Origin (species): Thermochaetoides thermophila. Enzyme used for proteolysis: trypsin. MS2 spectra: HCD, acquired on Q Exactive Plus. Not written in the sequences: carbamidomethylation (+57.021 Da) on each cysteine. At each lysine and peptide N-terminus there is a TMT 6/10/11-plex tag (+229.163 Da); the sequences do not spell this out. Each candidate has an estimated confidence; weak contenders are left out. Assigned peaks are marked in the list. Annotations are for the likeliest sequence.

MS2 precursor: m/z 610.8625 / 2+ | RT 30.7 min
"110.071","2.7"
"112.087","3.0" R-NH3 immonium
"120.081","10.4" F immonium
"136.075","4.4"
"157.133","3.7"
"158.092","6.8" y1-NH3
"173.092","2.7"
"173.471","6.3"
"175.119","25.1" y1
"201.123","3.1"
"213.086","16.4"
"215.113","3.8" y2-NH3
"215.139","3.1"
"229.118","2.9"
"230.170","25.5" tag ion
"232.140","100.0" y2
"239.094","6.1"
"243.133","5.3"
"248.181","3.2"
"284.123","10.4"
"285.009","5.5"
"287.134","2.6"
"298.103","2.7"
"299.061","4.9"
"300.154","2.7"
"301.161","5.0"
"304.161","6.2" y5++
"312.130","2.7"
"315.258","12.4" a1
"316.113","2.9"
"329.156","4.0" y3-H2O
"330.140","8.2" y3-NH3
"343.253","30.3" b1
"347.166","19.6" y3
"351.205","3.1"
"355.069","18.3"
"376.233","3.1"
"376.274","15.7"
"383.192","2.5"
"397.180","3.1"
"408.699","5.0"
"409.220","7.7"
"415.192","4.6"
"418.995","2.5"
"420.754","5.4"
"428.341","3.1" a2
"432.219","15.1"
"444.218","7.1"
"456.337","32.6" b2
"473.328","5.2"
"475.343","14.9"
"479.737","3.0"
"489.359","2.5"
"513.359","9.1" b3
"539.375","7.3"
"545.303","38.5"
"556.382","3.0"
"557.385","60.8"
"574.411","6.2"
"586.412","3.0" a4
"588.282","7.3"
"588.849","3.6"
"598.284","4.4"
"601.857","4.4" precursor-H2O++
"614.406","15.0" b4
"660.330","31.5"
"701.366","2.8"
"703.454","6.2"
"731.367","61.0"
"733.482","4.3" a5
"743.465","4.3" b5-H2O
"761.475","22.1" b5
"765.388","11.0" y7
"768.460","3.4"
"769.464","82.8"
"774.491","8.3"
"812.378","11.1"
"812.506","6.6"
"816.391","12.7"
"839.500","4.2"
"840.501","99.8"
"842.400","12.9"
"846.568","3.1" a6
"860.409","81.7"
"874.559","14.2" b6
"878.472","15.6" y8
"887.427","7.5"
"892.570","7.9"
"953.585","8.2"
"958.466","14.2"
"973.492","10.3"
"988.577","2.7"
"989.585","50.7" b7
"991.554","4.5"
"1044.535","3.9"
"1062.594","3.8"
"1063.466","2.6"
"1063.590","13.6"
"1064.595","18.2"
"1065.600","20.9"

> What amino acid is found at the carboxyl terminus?
Arginine, symbol R.

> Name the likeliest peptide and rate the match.
LLGTFLN(deam)GR
ID confidence: confident
Other possibilities: none

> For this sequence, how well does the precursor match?
Calc. m/z 610.8637, error -1.9 ppm.

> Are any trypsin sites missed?
None were missed.

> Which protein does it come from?
Choline kinase-like protein (CTHT_0014200, G0S1N1, Chaetomium thermophilum), residues 372 to 380.

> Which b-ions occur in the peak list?
b1, b2, b3, b4, b5, b6 and b7.